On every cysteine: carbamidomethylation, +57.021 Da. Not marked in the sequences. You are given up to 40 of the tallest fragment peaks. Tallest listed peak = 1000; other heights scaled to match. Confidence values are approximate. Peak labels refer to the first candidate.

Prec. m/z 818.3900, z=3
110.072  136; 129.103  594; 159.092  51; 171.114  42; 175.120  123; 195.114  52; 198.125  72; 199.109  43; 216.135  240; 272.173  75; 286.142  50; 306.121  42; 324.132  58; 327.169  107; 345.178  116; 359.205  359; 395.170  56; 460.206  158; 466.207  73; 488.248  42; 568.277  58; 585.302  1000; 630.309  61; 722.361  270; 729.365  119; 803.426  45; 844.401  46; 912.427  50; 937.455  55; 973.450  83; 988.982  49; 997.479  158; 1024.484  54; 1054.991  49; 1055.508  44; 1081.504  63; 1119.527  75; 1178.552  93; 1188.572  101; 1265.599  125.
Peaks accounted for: y1 +R 175.120; y2 +P 272.173; y3 +S 359.205; y4 +E 488.248; y5 +P 585.302; y6 +H 722.361; y8 +SQ 937.455; y9 +S 1024.484; y10 +G 1081.504; y11 +P 1178.552; y12 +S 1265.599; y16 2+ 912.427; y18 2+ +GL 997.479; y19 2+ +D 1054.991; y20 2+ +E 1119.527; b2 +SK 216.135; b3 +E 345.178; b4 +D 460.206; b6 +GL 630.309; b10 1188.572; y5-NH3 568.277; b2-H2O 198.125; b2-NH3 199.109; b3-H2O 327.169; int(GL) 171.114; int(DGL) 286.142; H immonium 110.072; W immonium 159.092
Putative IDs:
#1 SKEDGLWTRN(deam)SPGSSQHPESPR: high, 99%
Modifications: deamidation on N10
Elemental formula: C102H157N33O38
Theoretical neutral mass: 2452.1367 Da
Matched intensity: 75%
Bond coverage: 15 of 21
Protein's organism: Homo sapiens
Precursor neutral mass: 2452.148 Da
Stretches of unproven order: S1-K2, G5-L6, W7-N10, S15-Q16

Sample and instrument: Source species: Homo sapiens. The proteins were cleaved with trypsin. Tandem mass spectra were obtained by HCD.